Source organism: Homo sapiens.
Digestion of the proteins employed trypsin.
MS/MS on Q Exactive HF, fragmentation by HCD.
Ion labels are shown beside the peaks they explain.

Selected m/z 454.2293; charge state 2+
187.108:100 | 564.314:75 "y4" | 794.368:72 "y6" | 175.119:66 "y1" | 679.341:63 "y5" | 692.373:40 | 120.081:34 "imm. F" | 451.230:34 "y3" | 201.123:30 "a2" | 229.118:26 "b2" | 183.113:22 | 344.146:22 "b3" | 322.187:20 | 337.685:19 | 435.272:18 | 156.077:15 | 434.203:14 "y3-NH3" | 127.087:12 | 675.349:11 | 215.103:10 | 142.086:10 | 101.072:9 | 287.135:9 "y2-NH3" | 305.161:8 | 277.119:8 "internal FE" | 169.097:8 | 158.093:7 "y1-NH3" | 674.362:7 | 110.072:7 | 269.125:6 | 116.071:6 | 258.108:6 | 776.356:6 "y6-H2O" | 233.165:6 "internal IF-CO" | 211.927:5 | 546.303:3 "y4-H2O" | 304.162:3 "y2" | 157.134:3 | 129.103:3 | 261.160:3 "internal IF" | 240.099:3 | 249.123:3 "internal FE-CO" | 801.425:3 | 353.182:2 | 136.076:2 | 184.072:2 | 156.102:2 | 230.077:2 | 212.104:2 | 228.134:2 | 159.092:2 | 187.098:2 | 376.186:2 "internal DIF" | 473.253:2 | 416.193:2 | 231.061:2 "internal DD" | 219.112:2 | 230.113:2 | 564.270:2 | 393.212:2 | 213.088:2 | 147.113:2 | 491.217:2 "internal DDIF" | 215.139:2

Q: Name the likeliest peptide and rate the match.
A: IDDIFER
Conf.: confident, 99%
Could also be: n/a

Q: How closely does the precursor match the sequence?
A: Since the calculated m/z is 454.2296, the error works out to -0.7 ppm.

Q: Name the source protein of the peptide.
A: Spectrin beta chain, non-erythrocytic 1 (SPTBN1, Q01082), residues 1541 to 1547.

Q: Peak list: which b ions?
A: b2 and b3.